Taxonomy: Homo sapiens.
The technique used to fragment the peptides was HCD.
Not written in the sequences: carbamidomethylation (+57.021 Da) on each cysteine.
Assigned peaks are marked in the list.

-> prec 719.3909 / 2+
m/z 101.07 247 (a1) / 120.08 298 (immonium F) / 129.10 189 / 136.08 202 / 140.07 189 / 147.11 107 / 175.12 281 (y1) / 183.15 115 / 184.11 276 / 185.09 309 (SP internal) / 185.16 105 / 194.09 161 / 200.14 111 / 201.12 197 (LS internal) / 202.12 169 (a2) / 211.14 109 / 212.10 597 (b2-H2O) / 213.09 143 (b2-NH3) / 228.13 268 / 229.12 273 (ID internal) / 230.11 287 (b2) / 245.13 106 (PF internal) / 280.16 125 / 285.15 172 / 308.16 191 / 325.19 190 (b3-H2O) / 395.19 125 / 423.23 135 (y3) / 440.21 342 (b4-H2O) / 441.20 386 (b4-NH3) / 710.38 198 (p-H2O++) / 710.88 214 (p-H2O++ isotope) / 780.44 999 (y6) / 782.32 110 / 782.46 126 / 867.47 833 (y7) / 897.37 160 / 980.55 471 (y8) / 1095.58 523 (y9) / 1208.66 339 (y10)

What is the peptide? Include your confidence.
QTIDLSPFLFTR - 99%

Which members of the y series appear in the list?
y1, y3, y6, y7, y8, y9 and y10.

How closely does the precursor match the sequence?
Since the calculated m/z is 719.3905, the error works out to +0.6 ppm.

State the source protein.
FAD-dependent oxidoreductase domain-containing protein 1 (FOXRED1, Q96CU9), residues 462 to 473.